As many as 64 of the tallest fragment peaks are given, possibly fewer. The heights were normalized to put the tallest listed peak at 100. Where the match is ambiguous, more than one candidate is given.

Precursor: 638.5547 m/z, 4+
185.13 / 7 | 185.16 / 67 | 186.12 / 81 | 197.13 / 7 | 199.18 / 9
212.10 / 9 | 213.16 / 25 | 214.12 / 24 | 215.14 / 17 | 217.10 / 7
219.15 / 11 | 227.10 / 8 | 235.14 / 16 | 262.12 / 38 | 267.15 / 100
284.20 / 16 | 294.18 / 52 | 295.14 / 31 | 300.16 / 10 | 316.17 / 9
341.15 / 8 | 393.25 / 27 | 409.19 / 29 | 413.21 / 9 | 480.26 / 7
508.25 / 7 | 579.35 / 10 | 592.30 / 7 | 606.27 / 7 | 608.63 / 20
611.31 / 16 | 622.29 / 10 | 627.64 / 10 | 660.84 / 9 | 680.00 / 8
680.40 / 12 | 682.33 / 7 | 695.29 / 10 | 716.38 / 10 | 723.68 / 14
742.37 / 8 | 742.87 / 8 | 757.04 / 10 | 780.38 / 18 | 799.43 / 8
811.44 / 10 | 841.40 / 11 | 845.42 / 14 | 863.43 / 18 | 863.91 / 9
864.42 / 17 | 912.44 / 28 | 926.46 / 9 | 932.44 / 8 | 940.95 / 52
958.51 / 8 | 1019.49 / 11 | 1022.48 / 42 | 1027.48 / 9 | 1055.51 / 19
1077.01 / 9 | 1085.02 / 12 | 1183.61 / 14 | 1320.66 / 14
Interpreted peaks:
m/z 267.15: a(2)
m/z 186.12: int. NV-CO
m/z 294.18: y(2)
m/z 940.95: y(16)^2+
m/z 1022.48: y(17)^2+
m/z 262.12: int. FN
m/z 295.14: b(2)
m/z 409.19: b(3)
m/z 912.44: y(15)^2+
m/z 393.25: y(3)
m/z 214.12: int. NV
m/z 608.63: y(15)^3+
m/z 1055.51: y(9)
m/z 1320.66: y(11)
m/z 1183.61: y(10)
m/z 680.40: y(6)
m/z 579.35: y(5)
m/z 811.44: y(7)
m/z 627.64: y(16)^3+
m/z 926.46: y(8)
m/z 863.91: y(14)^2+
m/z 212.10: int. PN
m/z 660.84: y(11)^2+
m/z 341.15: int. PNE
m/z 932.44: y(16)-NH3^2+
m/z 742.87: y(12)^2+ isotope
m/z 742.37: y(12)^2+
m/z 480.26: a(4)
m/z 592.30: y(10)^2+
m/z 508.25: b(4)
m/z 197.13: y(3)^2+
Proposed sequence: FFNVYGPNEYHKEDMTSVVFK (99%)
Modified residues: none
Calculated monoisotopic mass: 2550.1889 Da
Error: +0.3 ppm
Intensity explained: 62%
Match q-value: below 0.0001
Protein: ADP-L-glycero-D-manno-heptose-6-epimerase (rfaD, Q8KCZ9)
Species: Chlorobaculum tepidum
Stretches of unproven order: N8-E9, S17-V18, F20-K21

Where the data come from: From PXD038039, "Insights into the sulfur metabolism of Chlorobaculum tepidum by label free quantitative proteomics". The sample originates from Chlorobaculum tepidum TLS. Recorded for this sample: material: whole cell lysate; time: 20 hours post incubation. The protein sample was treated with trypsin for digestion. Fragmentation = HCD.